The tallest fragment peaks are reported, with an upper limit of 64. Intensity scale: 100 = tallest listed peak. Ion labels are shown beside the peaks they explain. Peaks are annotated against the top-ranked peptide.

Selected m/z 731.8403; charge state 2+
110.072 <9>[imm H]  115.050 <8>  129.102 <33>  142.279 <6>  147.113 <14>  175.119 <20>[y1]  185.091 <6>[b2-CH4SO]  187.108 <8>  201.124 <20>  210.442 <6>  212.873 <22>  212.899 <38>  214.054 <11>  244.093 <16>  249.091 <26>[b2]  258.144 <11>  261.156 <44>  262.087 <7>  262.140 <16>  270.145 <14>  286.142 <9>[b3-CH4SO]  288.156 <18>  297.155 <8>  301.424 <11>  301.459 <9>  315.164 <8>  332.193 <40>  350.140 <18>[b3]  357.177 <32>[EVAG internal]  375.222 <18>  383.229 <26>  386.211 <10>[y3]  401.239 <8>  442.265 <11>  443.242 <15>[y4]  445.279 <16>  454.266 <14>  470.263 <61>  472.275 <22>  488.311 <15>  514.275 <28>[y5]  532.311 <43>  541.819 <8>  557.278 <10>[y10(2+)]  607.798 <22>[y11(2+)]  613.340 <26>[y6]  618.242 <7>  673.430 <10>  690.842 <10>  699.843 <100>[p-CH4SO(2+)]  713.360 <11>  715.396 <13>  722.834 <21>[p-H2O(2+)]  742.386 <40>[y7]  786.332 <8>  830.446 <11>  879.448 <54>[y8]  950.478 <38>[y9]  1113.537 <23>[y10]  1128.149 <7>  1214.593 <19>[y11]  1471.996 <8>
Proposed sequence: TM(ox)TYAHEVAGPNR
ID confidence: secure, 99%
Lower-ranked matches: none
Molecular formula: C61H95N19O21S; Monoisotopic mass: 1461.6671 Da; Mass error: -0.7 ppm; Explained intensity: 43%; Bonds covered: 10 of 12; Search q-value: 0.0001; Taxon: Danio rerio; Measured neutral mass: 1461.666 Da; Residues whose order the peaks leave open: T1-M2, P11-N12

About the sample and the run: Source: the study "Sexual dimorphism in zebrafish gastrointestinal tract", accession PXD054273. The analysed material came from Danio rerio. Experimental condition: material: gastrointestinal tract. Digestion protease: trypsin. Which instrument and fragmentation? Q Exactive HF and HCD.